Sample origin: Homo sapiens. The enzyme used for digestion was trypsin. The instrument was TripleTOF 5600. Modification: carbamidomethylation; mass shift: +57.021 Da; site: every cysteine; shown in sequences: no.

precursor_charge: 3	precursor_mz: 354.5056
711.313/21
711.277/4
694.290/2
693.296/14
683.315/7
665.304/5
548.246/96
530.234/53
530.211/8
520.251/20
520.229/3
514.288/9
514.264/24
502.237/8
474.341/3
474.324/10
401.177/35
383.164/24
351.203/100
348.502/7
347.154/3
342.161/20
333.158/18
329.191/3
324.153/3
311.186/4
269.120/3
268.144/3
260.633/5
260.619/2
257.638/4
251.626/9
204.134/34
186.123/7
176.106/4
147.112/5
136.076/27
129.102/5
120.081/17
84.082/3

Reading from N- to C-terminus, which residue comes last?
K (lysine).

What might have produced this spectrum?
* ERDFYFGK (almost certain, 99%)

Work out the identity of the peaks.
120.081,F immonium
129.102,y1-18
136.076,Y immonium
147.112,y1
176.106,y3^2+
186.123,y2-18
204.134,y2
257.638,y4^2+
268.144,b2-18
269.120,b2-17
347.154,b5-18^2+
348.502,prec-18^3+
351.203,y3
383.164,b3-18
401.177,b3
514.264,y4
520.251,a4
530.234,b4-18
548.246,b4
683.315,a5
693.296,b5-18
694.290,b5-17
711.313,b5

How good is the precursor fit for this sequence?
The calculated m/z comes out at 354.5065, for an error of -2.7 ppm.

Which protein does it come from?
Microtubule-associated protein RP/EB family member 1 (MAPRE1, Q15691), residues 213 to 220 (not unique: other genes encoding it, 1).

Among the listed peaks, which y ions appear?
y1, y2, y3 and y4.

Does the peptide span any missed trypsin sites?
1 left uncut: after R2.